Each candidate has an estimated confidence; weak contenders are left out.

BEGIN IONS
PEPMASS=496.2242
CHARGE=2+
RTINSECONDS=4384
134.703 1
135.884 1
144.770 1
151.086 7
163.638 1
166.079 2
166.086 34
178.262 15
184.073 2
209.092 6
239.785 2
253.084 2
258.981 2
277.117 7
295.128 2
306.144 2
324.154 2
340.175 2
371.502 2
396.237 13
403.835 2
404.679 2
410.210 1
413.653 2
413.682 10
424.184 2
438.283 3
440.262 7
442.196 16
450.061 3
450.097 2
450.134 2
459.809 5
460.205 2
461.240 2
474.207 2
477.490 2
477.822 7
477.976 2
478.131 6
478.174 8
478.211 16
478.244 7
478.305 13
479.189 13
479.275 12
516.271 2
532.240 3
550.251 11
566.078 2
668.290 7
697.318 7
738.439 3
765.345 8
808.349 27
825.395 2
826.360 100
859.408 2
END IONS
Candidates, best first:
1) EPPPEFEF (0.99)
Chemical formula: C48H62N8O15
Calculated monoisotopic mass: 990.4335 Da
Error: +0.4 ppm
Backbone bonds with an ion: 5 of 7
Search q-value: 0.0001
From protein: Splicing factor 3A subunit 1 (SF3A1, Q15459)
Location: 145-152
Taxon: Homo sapiens
Neutral mass: 990.434 Da
Order not fixed by the main ion series: E1-P2, P4-E5
Peak assignments:
- 166.086: y1
- 295.128: y2
- 442.196: y3
- 668.290: y5
- 765.345: y6
- 324.154: b3
- 550.251: b5
- 697.318: b6
- 826.360: b7
- 277.117: y2-H2O
- 424.184: y3-H2O
- 209.092: b2-H2O
- 306.144: b3-H2O
- 532.240: b5-H2O
- 808.349: b7-H2O

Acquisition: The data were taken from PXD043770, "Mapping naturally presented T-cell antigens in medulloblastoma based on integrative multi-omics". The sample was taken from Homo sapiens. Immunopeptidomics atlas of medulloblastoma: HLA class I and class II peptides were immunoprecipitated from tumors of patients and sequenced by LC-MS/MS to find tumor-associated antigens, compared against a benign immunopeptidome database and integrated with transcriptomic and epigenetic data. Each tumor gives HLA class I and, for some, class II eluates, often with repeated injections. The sample: material: brain tumor tissue; clinical group: medulloblastoma; extract: HLA class I immunoprecipitation (W6/32). The workflow contained no protease digestion step. How were the spectra acquired? On Orbitrap Fusion Lumos, using CID.